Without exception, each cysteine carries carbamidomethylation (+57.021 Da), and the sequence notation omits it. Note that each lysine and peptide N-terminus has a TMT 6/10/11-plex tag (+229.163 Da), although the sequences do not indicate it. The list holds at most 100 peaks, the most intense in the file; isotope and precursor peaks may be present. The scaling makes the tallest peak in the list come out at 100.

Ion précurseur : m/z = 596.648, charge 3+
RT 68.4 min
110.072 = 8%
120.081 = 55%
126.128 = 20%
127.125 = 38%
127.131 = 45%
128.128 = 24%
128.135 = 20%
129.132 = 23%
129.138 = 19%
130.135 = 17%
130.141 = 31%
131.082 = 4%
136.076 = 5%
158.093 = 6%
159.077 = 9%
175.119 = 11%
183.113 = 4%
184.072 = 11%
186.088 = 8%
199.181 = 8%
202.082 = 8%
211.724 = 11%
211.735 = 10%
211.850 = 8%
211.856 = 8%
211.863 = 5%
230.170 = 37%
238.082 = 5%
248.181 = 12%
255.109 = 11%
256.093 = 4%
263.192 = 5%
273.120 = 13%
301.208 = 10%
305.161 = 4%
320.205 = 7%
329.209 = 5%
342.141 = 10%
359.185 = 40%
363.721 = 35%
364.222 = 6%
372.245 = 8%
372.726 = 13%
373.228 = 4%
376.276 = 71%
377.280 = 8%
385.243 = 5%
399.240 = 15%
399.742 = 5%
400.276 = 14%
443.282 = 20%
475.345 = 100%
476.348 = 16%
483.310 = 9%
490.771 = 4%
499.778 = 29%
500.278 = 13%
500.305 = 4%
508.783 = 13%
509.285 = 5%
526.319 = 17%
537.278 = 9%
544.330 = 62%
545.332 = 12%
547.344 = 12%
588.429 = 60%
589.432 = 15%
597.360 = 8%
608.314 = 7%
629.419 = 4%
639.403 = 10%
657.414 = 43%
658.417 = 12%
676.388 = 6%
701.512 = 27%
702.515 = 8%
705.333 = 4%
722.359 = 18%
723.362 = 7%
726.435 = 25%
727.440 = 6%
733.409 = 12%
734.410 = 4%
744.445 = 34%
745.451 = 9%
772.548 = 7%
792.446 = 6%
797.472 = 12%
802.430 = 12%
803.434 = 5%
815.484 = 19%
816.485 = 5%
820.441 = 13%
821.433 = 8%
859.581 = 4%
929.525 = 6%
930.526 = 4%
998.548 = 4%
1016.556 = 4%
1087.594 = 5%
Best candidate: AVFEGSFVNASQFR
Confidence in the match: almost certain
Intensity explained: 33%
Bonds covered: 11 of 13
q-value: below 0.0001
Protein match: 6,7-dimethyl-8-ribityllumazine synthase (ribH, Q31KZ5)
Location: 2-15
Taxon: Synechococcus elongatus
Measured neutral mass: 1786.922 Da
Explained peaks: imm. F = 120.08, reporter = 126.13, reporter = 127.13, reporter = 127.13, reporter = 128.13, reporter = 128.14, reporter = 129.13, reporter = 129.14, reporter = 130.14, reporter = 130.14, y1-NH3 = 158.09, y1 = 175.12, tag ion = 230.17, b1 = 301.21, y2-NH3 = 305.16, b2 = 400.28, y4 = 537.28, b3 = 547.34, y5 = 608.31, b4 = 676.39, y6-NH3 = 705.33, y6 = 722.36, y6 M+1 = 723.36, b5 = 733.41, b5 M+1 = 734.41, a6 = 792.45, b6-H2O = 802.43, b6-H2O M+1 = 803.43, b6 = 820.44, y7 = 821.43
Likely interfering peptide: AAATISANSALIVK, charge 3, m/z 596.70; its peaks: b2 = 372.25, y1 = 376.28, b3 = 443.28, y2 = 475.35, b4 = 544.33, y3 = 588.43, b5 = 657.41, y4 = 701.51, b6 = 744.45, y5 = 772.55, b7 = 815.48, y6 = 859.58, b8 = 929.53, b9 = 1016.56, b10 = 1087.59

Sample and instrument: Source species: Synechococcus elongatus PCC 7942 = FACHB-805. Sample conditions: strain: PCC 7942; method: TMT labelling, nanoLC-MS/MS Q Exactive HF-X, HCD DDA; mixed conditions: uninduced, 2 h induced, 4 h induced degron system (3 replicates each). Digest: trypsin.